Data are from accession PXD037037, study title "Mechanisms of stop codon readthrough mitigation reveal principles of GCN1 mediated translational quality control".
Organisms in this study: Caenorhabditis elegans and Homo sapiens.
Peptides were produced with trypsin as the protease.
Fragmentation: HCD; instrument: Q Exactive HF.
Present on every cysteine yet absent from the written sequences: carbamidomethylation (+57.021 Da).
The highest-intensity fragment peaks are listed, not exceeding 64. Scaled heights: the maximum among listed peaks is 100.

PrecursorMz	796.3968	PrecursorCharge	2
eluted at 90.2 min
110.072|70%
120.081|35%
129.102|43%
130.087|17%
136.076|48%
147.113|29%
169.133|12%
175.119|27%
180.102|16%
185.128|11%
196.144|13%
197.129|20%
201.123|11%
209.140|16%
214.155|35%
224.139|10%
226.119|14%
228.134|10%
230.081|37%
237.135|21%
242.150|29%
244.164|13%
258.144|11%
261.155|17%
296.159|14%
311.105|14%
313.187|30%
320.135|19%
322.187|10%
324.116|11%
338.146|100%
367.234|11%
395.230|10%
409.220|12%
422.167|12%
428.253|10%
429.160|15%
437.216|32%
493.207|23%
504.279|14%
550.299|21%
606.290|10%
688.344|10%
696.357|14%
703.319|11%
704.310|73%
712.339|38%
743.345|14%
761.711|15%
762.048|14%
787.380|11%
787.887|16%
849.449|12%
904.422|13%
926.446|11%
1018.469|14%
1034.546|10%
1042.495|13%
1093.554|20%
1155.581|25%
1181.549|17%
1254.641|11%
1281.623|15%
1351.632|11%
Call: AEHVLDLAHIACN[+0.9840]K, probability 98%
Calculated mass: 1590.7824 Da; Precursor error: -2.1 ppm; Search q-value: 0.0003; From protein: Serine hydroxymethyltransferase (mel-32, P50432); Location: 398-411; Taxon: Caenorhabditis elegans; Measured neutral mass: 1590.779 Da; Residues whose order the peaks leave open: A1-E2, D6-A8, C12-N13
Fragment matches:
110.072|70% <Imm-H>
120.081|35% <n/a>
129.102|43% <y(1)-H2O>
130.087|17% <y(1)-NH3>
136.076|48% <n/a>
147.113|29% <y(1)>
169.133|12% <n/a>
175.119|27% <n/a>
180.102|16% <n/a>
185.128|11% <n/a>
196.144|13% <n/a>
197.129|20% <n/a>
201.123|11% <n/a>
209.140|16% <n/a>
214.155|35% <n/a>
224.139|10% <n/a>
226.119|14% <n/a>
228.134|10% <n/a>
230.081|37% <n/a>
237.135|21% <n/a>
242.150|29% <n/a>
244.164|13% <n/a>
258.144|11% <n/a>
261.155|17% <n/a>
296.159|14% <n/a>
311.105|14% <n/a>
313.187|30% <n/a>
320.135|19% <b(3)-H2O>
322.187|10% <int(LAH)>
324.116|11% <n/a>
338.146|100% <b(3)>
367.234|11% <n/a>
395.230|10% <n/a>
409.220|12% <a(4)>
422.167|12% <y(3)>
428.253|10% <n/a>
429.160|15% <n/a>
437.216|32% <b(4)>
493.207|23% <y(4)>
504.279|14% <n/a>
550.299|21% <b(5)>
606.290|10% <y(5)>
688.344|10% <n/a>
696.357|14% <y(12)++>
703.319|11% <n/a>
704.310|73% <n/a>
712.339|38% <n/a>
743.345|14% <y(6)>
761.711|15% <n/a>
762.048|14% <n/a>
787.380|11% <precursor-H2O++>
787.887|16% <precursor-NH3++>
849.449|12% <b(8)>
904.422|13% <n/a>
926.446|11% <n/a>
1018.469|14% <n/a>
1034.546|10% <n/a>
1042.495|13% <y(9)>
1093.554|20% <n/a>
1155.581|25% <y(10)>
1181.549|17% <n/a>
1254.641|11% <y(11)>
1281.623|15% <n/a>
1351.632|11% <n/a>